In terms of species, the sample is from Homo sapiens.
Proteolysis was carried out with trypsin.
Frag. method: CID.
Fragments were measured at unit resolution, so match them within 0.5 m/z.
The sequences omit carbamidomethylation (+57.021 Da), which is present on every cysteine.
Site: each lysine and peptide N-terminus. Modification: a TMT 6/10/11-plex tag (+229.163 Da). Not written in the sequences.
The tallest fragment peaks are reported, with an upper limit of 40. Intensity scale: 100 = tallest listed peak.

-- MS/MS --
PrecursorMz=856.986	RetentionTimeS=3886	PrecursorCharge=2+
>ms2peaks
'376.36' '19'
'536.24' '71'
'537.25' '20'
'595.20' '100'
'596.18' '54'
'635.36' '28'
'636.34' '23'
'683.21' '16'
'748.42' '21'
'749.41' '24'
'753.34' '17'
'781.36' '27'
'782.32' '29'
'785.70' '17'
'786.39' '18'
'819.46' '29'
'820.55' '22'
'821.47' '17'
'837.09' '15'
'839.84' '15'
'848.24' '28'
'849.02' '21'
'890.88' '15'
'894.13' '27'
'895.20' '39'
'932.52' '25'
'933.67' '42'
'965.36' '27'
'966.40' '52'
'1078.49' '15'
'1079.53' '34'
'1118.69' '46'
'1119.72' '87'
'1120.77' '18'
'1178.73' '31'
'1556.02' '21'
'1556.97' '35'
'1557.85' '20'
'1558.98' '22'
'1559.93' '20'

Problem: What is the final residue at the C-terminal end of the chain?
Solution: Lysine, i.e. K.

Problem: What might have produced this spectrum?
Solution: SYDSVLALVCK
Est. probability: 0.99

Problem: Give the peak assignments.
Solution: 376.36 -> y1 +K, 536.24 -> y2 +C, 635.36 -> y3 +V, 748.42 -> y4 +L, 819.46 -> y5 +A, 932.52 -> y6 +L, 1118.69 -> y8 +SV, 595.20 -> b3 +SYD, 781.36 -> b5 +SV, 965.36 -> b7 +LA, 1078.49 -> b8 +L, 753.34 -> a5, 848.24 -> precursor-H2O 2+, 537.25 -> y2 13C

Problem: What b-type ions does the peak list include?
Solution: b3, b5, b7 and b8.

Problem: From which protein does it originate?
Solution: Epidermal growth factor receptor kinase substrate 8 (EPS8, Q12929), residues 144 to 154.

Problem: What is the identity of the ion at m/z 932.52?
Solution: Identity of m/z 932.52: y6 - the last 6 residues (LALVCK), charge 1+.